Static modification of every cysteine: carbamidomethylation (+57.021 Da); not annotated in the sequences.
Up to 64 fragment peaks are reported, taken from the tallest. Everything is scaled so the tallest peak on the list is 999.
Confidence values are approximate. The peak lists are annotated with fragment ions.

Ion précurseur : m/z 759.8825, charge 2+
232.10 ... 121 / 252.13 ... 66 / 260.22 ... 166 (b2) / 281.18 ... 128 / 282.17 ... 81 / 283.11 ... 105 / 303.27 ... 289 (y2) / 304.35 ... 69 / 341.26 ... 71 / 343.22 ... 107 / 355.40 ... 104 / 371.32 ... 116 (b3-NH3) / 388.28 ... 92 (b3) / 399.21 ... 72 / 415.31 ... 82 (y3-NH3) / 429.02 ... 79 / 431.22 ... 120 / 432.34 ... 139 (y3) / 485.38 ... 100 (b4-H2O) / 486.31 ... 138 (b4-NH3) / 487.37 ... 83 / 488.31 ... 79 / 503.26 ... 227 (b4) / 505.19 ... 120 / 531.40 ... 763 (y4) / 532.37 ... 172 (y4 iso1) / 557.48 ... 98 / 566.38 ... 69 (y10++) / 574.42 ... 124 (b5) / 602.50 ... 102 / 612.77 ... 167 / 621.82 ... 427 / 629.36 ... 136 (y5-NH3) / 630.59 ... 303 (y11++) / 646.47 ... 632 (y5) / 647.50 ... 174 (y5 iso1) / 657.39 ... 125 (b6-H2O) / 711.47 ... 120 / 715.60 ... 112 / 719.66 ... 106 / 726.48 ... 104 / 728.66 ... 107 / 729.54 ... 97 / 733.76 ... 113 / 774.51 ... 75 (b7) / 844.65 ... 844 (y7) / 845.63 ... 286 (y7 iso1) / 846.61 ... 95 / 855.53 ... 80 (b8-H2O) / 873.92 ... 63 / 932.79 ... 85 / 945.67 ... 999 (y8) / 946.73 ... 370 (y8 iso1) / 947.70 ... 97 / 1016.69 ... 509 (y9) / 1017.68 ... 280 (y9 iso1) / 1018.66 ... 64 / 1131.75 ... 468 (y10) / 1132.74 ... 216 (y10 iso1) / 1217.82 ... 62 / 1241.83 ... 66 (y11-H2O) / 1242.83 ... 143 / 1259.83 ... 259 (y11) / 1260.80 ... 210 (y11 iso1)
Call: CVQDATVVDVEKR 0.99
Calculated mass: 1517.7508 Da
Precursor error: -0.2 ppm
Bond coverage: 10 of 12
From protein: SH3 and PX domain-containing protein 2A (SH3PXD2A, Q5TCZ1)
Position in protein: 5-17
Organism: Homo sapiens
Precursor neutral mass: 1517.750 Da

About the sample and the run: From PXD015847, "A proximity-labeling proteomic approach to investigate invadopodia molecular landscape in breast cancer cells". Species of origin: Homo sapiens. Recorded for this sample: strain: MDA-MB-231; material: cells; extract: avidin pulldown of biotinylated proteins. Digestion was done with trypsin. MS instrument: LTQ Orbitrap Velos. Fragment m/z values are accurate only to about 0.5.